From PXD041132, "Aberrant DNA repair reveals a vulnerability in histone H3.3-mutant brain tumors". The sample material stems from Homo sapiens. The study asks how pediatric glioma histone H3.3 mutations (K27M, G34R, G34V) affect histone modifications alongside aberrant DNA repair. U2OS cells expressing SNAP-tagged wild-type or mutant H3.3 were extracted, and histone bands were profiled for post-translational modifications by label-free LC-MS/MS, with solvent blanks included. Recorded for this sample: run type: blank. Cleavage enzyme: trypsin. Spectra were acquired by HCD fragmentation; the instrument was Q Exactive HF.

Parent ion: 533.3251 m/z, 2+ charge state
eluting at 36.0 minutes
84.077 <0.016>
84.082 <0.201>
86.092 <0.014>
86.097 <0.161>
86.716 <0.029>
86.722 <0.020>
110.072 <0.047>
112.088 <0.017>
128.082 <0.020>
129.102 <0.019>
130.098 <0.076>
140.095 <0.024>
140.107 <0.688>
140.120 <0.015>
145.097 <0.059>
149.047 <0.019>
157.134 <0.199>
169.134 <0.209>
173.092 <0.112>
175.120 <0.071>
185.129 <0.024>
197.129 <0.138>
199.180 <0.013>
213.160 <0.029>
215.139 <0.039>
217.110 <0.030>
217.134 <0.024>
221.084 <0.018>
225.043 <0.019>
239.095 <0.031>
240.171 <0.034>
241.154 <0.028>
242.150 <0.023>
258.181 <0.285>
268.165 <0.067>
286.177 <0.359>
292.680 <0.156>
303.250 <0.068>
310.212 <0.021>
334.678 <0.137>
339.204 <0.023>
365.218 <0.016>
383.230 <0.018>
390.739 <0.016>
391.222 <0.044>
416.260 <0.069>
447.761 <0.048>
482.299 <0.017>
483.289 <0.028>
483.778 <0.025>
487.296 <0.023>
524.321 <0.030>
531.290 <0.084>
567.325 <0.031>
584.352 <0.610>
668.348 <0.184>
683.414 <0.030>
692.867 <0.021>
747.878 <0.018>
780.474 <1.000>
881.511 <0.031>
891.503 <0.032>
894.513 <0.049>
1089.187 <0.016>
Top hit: K(+56.03)TPVPGK(+56.03)AR (prob. 90%)
PTMs: propionylation on K1 and propionylation on K7
Molecular formula: C48H84N14O13
Calculated monoisotopic mass: 1064.6342 Da
Mass error: +1.3 ppm
Cleavages seen: 5 of 8
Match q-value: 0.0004
Neutral mass: 1064.636 Da
What each peak is: 175.120 y1, 487.296 y4, 584.352 y5, 292.680 y5++, 683.414 y6, 780.474 y7, 390.739 y7++, 286.177 b2, 383.230 b3, 482.299 b4, 567.325 y5-NH3, 268.165 b2-H2O, 365.218 b3-H2O, 157.134 a1, 258.181 a2, 524.321 precursor-H2O++, 169.134 internal PV-CO, 197.129 internal PV, 242.150 internal GK(+56.03), 339.204 internal PGK(+56.03), 112.088 imm(R-NH3)